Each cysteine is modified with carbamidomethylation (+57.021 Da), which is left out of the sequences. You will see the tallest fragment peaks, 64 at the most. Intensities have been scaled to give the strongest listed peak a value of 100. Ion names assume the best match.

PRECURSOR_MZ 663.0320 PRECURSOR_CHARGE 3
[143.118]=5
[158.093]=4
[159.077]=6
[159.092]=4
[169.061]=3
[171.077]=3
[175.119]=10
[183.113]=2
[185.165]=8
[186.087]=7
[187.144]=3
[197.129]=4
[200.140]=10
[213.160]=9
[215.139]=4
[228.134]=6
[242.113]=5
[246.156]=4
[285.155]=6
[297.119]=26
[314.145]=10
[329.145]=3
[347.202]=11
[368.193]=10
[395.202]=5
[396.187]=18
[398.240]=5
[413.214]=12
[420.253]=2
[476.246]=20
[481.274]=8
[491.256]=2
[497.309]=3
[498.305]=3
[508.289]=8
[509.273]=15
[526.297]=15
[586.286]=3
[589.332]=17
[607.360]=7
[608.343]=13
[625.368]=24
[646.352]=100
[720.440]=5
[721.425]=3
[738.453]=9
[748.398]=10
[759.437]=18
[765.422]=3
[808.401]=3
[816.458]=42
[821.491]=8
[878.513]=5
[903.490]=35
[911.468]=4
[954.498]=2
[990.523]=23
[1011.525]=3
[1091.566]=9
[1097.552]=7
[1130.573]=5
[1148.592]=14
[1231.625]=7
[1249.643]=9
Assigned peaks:
158.09	a2
159.08	internal TG
169.06	b2-NH3
175.12	y1
185.17	internal VI-CO
186.09	b2
187.14	internal IT-CO
197.13	internal IT-H2O
200.14	internal QV-CO
213.16	internal VI
215.14	internal IT
228.13	internal QV
246.16	y2
285.16	internal GQV
297.12	b3-NH3
314.15	b3
347.20	y3
395.20	b4-H2O
396.19	b4-NH3
398.24	internal GQVI
413.21	b4
476.25	y4
498.31	a5
508.29	b5-H2O
509.27	b5-NH3
526.30	b5
589.33	y5
607.36	b6-H2O
608.34	b6-NH3
625.37	b6
646.35	y6
720.44	b7-H2O
721.43	b7-NH3
738.45	b7
759.44	y7
816.46	y8
821.49	b8-H2O
878.51	b9-H2O
903.49	y9
990.52	y10
1091.57	y11
1130.57	y12-H2O
1148.59	y12
1231.63	y13-H2O
1249.64	y13
Match: QGQVIVITGTSSGIGIETAR (confidence 99%)
Modified residues: none | Elemental formula: C84H147N25O30 | Calculated mass: 1986.0746 Da | Mass error: -0.2 ppm | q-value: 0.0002 | Observed mass: 1986.074 Da | Order taken from the database: Q1-G2

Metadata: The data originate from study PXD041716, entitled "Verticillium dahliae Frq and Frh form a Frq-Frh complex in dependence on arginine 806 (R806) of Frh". The sample derives from Verticillium dahliae JR2. Sample conditions: strain: JR2; material: mycelium; medium: simulated xylem medium; time: 2 days; extract: GFP pull-down eluate. The protease here was trypsin. Mass spectrometer used: Q Exactive HF. Processing: isotope clusters collapsed and converted to charge 1; other peaks left as measured.